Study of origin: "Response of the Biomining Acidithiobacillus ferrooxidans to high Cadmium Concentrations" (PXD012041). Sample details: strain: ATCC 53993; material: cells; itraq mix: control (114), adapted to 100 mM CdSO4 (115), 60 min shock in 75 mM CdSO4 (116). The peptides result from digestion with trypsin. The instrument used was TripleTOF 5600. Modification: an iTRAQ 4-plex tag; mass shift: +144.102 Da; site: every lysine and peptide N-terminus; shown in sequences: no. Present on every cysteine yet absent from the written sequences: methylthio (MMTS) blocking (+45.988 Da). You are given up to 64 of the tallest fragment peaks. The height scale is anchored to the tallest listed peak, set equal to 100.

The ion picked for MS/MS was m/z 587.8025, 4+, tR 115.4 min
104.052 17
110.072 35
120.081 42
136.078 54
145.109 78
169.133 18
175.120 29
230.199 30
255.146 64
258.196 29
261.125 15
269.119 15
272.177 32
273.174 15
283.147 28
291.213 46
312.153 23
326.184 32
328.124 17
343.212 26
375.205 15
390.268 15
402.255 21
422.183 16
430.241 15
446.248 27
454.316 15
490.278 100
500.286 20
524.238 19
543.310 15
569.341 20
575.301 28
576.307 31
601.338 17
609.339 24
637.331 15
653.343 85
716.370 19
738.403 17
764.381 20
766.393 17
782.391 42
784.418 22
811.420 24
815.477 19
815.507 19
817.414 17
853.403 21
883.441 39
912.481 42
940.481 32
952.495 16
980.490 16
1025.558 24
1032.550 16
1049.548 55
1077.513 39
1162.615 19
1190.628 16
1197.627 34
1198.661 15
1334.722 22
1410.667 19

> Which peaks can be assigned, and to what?
175.120 y1 +R, 272.177 y2 +P, 343.212 y3 +A, 490.278 y4 +F, 653.343 y5 +Y, 782.391 y6 +E, 883.441 y7 +T, 258.196 b1 +L, 454.316 b3 +PV, 569.341 b4 +D, 1334.722 b10, 255.146 y2-NH3, 326.184 y3-NH3, 764.381 y6-H2O, 766.393 y12-H2O(2+), 817.414 y13-NH3(2+), 230.199 a1, 500.286 internal-ETIR, 104.052 M immonium, 110.072 H immonium, 120.081 F immonium, 136.078 Y immonium, 145.109 whole tag

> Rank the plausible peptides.
LPVDETIREHMTEYFAPR, 0.99

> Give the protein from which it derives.
Cytochrome b (petB, Q9KIW3), residues 12 to 29; the same sequence is also encoded elsewhere (other genes: 2).

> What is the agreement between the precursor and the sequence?
The error is +2.4 ppm relative to the theoretical m/z of 587.8011.

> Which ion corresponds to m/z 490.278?
m/z 490.278 is labelled y4, which refers to the last 4 residues (FAPR), charge 1+.

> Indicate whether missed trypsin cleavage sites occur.
n = 1; after R8.